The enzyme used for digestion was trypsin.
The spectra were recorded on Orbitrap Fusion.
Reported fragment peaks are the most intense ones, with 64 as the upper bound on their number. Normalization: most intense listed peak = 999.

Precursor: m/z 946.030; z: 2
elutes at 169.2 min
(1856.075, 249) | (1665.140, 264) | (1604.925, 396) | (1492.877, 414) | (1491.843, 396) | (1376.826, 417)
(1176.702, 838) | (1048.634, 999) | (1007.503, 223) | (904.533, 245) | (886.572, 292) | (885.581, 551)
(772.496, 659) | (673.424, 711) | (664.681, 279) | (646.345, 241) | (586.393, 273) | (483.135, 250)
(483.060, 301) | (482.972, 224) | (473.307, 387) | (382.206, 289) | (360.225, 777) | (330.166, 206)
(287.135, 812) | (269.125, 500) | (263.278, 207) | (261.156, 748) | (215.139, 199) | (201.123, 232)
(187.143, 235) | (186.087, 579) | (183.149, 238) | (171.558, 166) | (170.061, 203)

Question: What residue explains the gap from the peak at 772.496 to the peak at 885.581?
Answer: A gap of 113.085 fits leucine or isoleucine (L/I), residue mass 113.084.

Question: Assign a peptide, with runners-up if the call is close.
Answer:
#1 GQTLDSLQYLVSLIVNK	very strong

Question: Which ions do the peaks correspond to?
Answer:
- b_2, 186.087
- internal-TL-CO, 187.143
- internal-SL, 201.123
- internal-TL, 215.139
- y_2, 261.156
- b_3-H2O, 269.125
- b_3, 287.135
- internal-TLD, 330.166
- y_3, 360.225
- b_4-H2O, 382.206
- y_4, 473.307
- y_5, 586.393
- y_6, 673.424
- y_7, 772.496
- y_8, 885.581
- y_9, 1048.634
- y_10, 1176.702
- y_12, 1376.826
- y_13, 1491.843
- y_14, 1604.925

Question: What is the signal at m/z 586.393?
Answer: Identity of m/z 586.393: y_5 - the last 5 residues (LIVNK), charge 1+.

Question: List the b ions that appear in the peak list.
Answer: b2 and b3.

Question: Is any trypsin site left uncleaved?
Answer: Zero.

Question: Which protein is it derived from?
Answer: RNA-binding protein KhpB (khpB, A0A3E2V1K7, Enterocloster citroniae), residues 108 to 124; number of other genes with the same peptide: 2.